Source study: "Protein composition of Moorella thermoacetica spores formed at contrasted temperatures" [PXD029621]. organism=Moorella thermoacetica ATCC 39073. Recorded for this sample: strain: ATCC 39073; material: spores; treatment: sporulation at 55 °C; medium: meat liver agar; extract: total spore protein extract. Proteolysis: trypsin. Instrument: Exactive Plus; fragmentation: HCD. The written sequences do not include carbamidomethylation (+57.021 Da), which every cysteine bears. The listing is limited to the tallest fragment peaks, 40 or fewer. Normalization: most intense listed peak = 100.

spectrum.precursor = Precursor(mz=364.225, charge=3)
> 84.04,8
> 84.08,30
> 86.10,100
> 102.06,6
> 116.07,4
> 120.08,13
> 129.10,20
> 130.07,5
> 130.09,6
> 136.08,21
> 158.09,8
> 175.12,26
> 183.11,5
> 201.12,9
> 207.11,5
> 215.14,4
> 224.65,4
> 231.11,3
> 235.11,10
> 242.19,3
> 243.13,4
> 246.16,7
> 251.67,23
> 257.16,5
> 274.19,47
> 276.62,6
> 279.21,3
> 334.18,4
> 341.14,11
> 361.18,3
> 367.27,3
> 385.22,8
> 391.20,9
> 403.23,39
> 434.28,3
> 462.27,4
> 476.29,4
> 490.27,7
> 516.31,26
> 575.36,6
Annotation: [(175.12, "y1"), (274.19, "y2"), (403.23, "y3"), (516.31, "y4"), (242.19, "b2"), (476.29, "b4"), (575.36, "b5"), (158.09, "y1-NH3"), (257.16, "y2-NH3"), (385.22, "y3-H2O"), (207.11, "internal AY-CO"), (215.14, "internal LE-CO"), (235.11, "internal AY"), (243.13, "internal LE"), (334.18, "internal AYV"), (462.27, "internal KAYV"), (84.04, "E-H2O immonium"), (84.08, "K-NH3 immonium"), (86.10, "L/I immonium"), (102.06, "E immonium"), (136.08, "Y immonium")]
Candidate peptides:
1. LKAYVLEVR, probability 98%
Modified residues: none
Share of listed intensity explained: 72%
Bond coverage: 6 of 8
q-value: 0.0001
Neutral mass: 1089.653 Da
Order taken from the database: L1-K2, A3-Y4